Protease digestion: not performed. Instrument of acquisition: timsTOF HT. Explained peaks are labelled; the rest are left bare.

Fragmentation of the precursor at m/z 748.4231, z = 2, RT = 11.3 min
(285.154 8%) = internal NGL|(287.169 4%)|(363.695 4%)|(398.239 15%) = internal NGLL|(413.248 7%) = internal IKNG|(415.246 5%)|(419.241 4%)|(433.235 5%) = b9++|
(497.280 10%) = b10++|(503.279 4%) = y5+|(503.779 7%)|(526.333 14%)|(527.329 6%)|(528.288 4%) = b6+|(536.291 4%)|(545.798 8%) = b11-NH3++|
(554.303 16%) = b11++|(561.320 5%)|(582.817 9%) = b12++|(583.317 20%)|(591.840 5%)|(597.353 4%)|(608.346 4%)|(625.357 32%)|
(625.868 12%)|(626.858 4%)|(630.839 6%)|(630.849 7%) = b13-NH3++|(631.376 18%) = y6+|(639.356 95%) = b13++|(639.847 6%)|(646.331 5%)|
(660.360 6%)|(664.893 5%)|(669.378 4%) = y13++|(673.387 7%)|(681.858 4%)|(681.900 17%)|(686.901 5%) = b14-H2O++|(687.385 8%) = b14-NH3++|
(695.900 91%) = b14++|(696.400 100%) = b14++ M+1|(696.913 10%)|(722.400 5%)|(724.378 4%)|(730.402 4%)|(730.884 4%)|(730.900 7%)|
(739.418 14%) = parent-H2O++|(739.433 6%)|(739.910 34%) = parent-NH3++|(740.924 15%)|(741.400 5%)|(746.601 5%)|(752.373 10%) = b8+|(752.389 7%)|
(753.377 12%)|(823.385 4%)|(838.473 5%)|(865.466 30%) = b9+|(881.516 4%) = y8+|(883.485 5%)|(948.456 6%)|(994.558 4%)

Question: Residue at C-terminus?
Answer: That is serine (S).

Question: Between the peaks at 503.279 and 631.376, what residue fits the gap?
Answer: gap=128.097; residue=lysine (K); residue mass=128.095

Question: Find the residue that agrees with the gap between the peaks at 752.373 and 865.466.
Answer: Gap 113.093: leucine or isoleucine (L/I), residue mass 113.084.

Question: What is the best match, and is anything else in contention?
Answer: ASGVGRSHIKNGLLS
Confidence: very high, 99%
Also possible: none close

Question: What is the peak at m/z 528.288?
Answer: The peak at m/z 528.288 comes from b6+, that is, the first 6 residues (ASGVGR), charge 1+.

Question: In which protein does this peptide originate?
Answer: 55 kDa erythrocyte membrane protein (Mpp1, P70290), residues 290 to 304.